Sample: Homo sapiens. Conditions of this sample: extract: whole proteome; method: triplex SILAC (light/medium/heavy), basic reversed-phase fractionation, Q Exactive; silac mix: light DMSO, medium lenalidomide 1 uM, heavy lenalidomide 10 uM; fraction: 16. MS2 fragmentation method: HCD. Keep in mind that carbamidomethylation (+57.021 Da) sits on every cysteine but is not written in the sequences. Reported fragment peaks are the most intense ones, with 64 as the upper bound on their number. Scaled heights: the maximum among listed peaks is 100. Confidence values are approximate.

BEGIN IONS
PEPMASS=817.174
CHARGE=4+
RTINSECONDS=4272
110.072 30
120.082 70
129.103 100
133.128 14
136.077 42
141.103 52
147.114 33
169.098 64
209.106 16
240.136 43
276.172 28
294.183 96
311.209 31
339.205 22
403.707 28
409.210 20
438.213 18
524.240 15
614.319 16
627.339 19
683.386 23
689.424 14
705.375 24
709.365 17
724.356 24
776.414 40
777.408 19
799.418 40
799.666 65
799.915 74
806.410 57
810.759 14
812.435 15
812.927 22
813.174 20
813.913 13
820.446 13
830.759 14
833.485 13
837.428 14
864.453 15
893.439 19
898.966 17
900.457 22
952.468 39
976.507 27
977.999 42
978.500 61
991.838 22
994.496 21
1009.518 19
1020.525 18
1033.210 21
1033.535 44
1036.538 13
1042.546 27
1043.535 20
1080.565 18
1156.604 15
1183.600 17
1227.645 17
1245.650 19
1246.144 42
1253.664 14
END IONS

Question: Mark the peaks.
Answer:
y1: 147.114
y2: 294.183
y3: 409.210
y4: 524.240
y6: 724.356
y7: 837.428
y8: 952.468
y9: 1080.565
y10: 1227.645
y10++: 614.319
y14++: 813.913
y16++: 898.966
y18++: 977.999
y22++: 1245.650
y22+++: 830.759
y26+++: 976.507
y27+++: 1009.518
y28+++: 1033.210
y29++++: 799.418
b2: 169.098
b3: 240.136
b4: 339.205
b7: 705.375
b8: 776.414
b10: 1036.538
b11: 1183.600
b16++: 820.446
y1-H2O: 129.103
y2-H2O: 276.172
y19-NH3++: 1033.535
a2: 141.103
a4: 311.209
prec-NH3++++: 812.927
HA internal: 209.106
TQHA internal: 438.213
immonium H: 110.072
immonium F: 120.082
immonium Y: 136.077
y29++++ M+1: 799.666
y29++++ M+2: 799.915
prec-NH3++++ M+1: 813.174
y18++ M+1: 978.500
y22++ M+1: 1246.144

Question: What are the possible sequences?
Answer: APAVTQHAPYFKGTAVVNGEFKDLSLDDFK
P(correct): 0.99